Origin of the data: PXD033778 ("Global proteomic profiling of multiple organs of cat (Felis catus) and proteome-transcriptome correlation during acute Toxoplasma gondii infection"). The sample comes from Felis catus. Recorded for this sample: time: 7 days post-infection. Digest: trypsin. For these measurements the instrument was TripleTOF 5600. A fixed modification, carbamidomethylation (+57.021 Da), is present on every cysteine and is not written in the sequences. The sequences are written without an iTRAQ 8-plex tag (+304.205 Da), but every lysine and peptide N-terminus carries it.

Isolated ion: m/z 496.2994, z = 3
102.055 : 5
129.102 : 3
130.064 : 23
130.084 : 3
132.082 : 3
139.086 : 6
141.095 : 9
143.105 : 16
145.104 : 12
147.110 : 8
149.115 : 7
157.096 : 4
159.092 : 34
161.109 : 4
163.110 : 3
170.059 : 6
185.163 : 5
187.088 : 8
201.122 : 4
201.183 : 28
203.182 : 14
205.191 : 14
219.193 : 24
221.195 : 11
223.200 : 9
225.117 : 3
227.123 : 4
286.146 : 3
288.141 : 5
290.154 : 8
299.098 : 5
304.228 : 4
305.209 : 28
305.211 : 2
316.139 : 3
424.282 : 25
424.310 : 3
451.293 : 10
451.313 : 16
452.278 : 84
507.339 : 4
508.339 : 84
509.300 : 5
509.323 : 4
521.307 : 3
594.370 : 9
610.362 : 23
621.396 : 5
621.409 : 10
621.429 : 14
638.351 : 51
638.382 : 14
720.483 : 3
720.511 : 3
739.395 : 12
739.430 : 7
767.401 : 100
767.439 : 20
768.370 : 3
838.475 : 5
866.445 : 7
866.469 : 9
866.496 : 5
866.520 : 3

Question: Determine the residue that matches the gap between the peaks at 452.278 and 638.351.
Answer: The peaks are 186.073 apart, matching tryptophan (W) with residue mass 186.079.

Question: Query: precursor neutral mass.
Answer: With 1.00728 as the proton mass, (m/z − 1.00728) × 3 = 1485.876 Da.

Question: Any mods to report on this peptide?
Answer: None.

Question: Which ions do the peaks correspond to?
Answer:
* 102.055 = immonium E
* 159.092 = immonium W
* 305.211 = tag ion
* 424.282 = a1+
* 451.313 = y1+
* 452.278 = b1+
* 508.339 = y2+
* 509.300 = y6-H2O++
* 610.362 = a2+
* 621.429 = y3+
* 638.351 = b2+
* 720.483 = y4+
* 739.395 = a3+
* 767.401 = b3+
* 838.475 = a4+
* 866.469 = b4+

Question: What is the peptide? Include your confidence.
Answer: FWEVIGK
Probability: 99%

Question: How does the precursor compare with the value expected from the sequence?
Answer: Referenced to the computed m/z of 496.3008, the error is -2.8 ppm.

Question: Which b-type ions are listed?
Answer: b1, b2, b3 and b4.